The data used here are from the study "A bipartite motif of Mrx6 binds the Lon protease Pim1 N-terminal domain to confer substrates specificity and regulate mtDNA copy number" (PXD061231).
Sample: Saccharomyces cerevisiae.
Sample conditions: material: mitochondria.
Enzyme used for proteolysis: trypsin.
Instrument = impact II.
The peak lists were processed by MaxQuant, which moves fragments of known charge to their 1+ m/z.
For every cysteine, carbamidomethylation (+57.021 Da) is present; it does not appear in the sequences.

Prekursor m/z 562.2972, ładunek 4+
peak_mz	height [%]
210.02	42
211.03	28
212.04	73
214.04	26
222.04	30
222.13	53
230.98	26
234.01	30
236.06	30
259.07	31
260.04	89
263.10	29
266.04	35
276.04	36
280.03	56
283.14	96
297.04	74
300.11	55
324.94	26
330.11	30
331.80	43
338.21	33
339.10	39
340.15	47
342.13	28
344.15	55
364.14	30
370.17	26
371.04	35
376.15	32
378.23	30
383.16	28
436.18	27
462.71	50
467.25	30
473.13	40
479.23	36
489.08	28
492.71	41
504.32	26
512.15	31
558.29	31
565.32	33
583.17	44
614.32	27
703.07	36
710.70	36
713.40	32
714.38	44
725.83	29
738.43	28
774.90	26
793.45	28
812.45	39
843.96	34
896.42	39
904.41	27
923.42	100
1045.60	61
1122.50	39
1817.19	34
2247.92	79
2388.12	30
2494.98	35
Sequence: VVEDLKQVLGNKPENYSDAK
Chance of being right: 60%
Observed mass: 2245.160 Da
Marked peaks: y6-H2O++ at 340.15; b7 at 812.45; y8 at 923.42